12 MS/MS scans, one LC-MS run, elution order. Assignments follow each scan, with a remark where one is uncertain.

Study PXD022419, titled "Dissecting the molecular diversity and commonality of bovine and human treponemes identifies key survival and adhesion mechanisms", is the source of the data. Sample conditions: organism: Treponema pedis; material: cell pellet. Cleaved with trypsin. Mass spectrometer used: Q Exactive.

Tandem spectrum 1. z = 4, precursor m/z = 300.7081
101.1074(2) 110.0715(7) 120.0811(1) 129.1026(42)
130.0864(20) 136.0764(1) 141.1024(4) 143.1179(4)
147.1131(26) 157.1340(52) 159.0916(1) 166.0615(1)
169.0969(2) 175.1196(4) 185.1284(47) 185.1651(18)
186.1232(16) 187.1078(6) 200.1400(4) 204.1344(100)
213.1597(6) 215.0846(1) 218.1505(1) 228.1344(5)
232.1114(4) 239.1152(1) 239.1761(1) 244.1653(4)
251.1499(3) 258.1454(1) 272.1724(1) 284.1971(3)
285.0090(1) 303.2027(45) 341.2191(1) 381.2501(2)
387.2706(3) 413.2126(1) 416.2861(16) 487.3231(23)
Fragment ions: nothing assigned
Top candidate: not identified

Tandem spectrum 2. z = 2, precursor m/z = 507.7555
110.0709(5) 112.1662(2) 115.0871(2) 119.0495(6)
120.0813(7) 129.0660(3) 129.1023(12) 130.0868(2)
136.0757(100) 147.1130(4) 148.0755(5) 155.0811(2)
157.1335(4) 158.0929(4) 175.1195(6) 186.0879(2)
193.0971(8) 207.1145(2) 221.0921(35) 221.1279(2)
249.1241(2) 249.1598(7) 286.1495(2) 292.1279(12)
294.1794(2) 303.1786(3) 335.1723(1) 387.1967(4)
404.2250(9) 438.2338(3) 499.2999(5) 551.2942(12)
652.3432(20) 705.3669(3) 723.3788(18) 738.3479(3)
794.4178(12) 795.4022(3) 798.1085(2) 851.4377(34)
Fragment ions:
m/z 175.1195: y1 +R
m/z 404.2250: y4 +AAS
m/z 551.2942: y5 +F
m/z 794.4178: y7 +DK
m/z 851.4377: y8 +G
m/z 221.0921: b2 +YG
m/z 158.0929: y1-NH3
m/z 387.1967: y4-NH3
m/z 193.0971: a2
m/z 120.0813: imm F
m/z 136.0757: imm Y
Top candidate: YGDKFAASR, probability 75%; or something else, probability 25%

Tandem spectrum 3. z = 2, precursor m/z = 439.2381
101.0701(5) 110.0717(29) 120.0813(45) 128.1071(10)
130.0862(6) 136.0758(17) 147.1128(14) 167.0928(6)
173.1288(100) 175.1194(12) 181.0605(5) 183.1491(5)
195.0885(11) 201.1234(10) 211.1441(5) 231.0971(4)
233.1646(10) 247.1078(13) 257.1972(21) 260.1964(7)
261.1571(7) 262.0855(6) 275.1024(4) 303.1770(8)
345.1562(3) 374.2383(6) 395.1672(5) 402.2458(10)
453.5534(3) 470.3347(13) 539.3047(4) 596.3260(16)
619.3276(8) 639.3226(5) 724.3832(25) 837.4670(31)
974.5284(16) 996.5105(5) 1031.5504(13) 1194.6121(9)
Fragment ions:
m/z 147.1128: y1 +K
m/z 260.1964: y2 +I
m/z 470.3347: y4 +PL
m/z 130.0862: y1-NH3
m/z 275.1024: b2-H2O
m/z 136.0758: imm Y
Top candidate: EYDPLIK, probability 65%; or something else, probability 35%
Probably co-isolated: SIVNM[Oxidation]YGHLQGHVQR [z=4] - y1 175.1194, b2 201.1234, y2 303.1770, y3 402.2458, y4 539.3047, y5 596.3260, y6 724.3832, y7 837.4670, y8 974.5284, y9 1031.5504, y10 1194.6121

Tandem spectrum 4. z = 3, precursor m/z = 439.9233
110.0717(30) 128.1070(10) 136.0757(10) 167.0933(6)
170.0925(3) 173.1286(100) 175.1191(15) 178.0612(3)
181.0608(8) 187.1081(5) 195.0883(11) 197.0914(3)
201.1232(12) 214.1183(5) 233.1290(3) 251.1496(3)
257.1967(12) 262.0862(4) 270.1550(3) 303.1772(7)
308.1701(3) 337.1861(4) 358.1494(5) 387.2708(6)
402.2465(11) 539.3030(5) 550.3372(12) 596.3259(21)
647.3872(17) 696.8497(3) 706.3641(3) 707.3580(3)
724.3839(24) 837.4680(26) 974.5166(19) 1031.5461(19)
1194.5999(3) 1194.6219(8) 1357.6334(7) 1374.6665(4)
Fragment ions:
m/z 175.1191: y1 +R
m/z 387.2708: y3 +VI
m/z 550.3372: y4 +Y
m/z 647.3872: y5 +P
m/z 136.0757: imm Y
Top candidate: AKLEAGTPYVIR, probability 85%; or something else, probability 15%
Formula: C60H100N16O17
Precursor mass error: +2.1 ppm
Cleavages seen: 4 of 11
Probably co-isolated: SIVNM[Oxidation]YGHLQGHVQR [z=4] - b2 201.1232, y2 303.1772, y3 402.2465, y4 539.3030, y5 596.3259, y6 724.3839, y7 837.4680, y9 1031.5461

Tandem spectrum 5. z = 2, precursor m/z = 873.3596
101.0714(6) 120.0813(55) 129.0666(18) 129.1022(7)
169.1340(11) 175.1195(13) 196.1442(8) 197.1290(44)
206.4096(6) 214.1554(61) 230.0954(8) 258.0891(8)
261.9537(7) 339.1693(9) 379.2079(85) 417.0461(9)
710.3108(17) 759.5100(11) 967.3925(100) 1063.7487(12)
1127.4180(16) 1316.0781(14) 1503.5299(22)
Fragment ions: nothing assigned
Top candidate: none found

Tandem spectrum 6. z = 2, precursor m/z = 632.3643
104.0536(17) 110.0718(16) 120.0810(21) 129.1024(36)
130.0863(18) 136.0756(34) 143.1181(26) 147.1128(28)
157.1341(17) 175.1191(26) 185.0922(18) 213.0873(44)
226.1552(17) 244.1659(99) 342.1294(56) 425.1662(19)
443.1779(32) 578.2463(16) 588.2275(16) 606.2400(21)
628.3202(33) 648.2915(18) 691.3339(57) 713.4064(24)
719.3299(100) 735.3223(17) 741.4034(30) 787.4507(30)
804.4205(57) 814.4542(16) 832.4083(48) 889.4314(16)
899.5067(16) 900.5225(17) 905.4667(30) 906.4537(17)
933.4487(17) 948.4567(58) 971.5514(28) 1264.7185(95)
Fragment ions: nothing assigned
Top candidate: no reliable match

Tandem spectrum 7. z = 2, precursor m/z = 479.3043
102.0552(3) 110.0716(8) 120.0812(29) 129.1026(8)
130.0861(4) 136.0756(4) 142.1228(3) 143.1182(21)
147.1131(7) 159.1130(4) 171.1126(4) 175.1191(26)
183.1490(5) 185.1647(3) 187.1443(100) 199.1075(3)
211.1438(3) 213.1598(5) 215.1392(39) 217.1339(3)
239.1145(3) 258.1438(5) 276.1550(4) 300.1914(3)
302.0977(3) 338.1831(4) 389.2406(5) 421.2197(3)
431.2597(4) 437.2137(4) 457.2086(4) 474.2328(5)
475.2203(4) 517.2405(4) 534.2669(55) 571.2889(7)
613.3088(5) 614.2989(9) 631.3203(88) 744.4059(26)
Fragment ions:
m/z 147.1131: y1 +K
m/z 276.1550: y2 +E
m/z 389.2406: y3 +L
m/z 171.1126: b2 +GL
m/z 258.1438: b3 +S
m/z 129.1026: y1-H2O
m/z 130.0861: y1-NH3
m/z 143.1182: a2
m/z 102.0552: imm E
Top candidate: GLSVIVLEK, probability 60%; or something else, probability 40%
Probably co-isolated: TILPPFDR [z=2] - y1 175.1191, b2 215.1392, y3 437.2137, y4 534.2669, y5 631.3203, y6 744.4059

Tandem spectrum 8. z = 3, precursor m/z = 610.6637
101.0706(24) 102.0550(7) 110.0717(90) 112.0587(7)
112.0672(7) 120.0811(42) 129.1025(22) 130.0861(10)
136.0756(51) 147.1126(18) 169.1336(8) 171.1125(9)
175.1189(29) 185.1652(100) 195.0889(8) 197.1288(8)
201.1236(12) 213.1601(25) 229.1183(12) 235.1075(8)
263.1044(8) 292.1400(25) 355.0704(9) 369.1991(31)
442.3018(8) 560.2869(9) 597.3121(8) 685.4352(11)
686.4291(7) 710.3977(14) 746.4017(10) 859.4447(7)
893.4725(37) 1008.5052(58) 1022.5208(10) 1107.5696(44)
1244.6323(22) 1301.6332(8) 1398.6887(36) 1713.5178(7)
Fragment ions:
m/z 175.1189: y1 +R
m/z 369.1991: y3 +HG
m/z 597.3121: y5 +ID
m/z 710.3977: y6 +I
m/z 120.0811: b3-H2O++
m/z 101.0706: imm Q
m/z 110.0717: imm H
m/z 136.0756: imm Y
Top candidate: KGAVQTMQYLIIDHGR, probability 80%; or something else, probability 20%

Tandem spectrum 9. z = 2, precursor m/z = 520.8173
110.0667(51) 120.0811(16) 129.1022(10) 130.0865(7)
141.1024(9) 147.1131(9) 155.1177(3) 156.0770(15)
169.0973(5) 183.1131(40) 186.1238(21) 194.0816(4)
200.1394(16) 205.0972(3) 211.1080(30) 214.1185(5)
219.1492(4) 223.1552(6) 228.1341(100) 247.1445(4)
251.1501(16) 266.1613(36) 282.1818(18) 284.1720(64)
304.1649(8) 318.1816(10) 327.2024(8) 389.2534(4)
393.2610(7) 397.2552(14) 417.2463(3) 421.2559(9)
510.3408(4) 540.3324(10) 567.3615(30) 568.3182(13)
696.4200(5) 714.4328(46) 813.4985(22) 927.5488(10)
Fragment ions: nothing assigned
Top candidate: no reliable match

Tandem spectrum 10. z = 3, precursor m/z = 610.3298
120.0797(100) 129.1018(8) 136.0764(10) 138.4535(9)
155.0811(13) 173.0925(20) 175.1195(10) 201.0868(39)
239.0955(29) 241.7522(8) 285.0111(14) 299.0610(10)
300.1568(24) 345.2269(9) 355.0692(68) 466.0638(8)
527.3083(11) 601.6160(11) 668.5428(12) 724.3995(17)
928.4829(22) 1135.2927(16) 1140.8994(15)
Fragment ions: nothing assigned
Top candidate: no reliable match

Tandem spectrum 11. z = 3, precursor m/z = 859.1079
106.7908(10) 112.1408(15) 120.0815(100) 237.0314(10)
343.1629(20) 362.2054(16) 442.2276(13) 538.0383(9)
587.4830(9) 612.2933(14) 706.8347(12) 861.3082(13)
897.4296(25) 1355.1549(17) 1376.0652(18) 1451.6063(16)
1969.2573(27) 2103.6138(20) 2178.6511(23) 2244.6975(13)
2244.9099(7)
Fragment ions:
m/z 362.2054: y3 +SQK
m/z 612.2933: y5 +YS
m/z 897.4296: y8 +GLD
m/z 343.1629: b3 +IDN
m/z 442.2276: b4 +V
m/z 120.0815: imm F
Top candidate: IDNVILFAPSSFVFQGLDYSSQK, probability 60%; or something else, probability 40%

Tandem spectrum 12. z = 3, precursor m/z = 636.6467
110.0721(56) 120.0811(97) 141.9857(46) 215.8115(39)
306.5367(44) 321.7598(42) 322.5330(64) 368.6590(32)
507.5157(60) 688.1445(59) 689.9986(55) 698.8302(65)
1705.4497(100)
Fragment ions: nothing assigned
Top candidate: no peptide assigned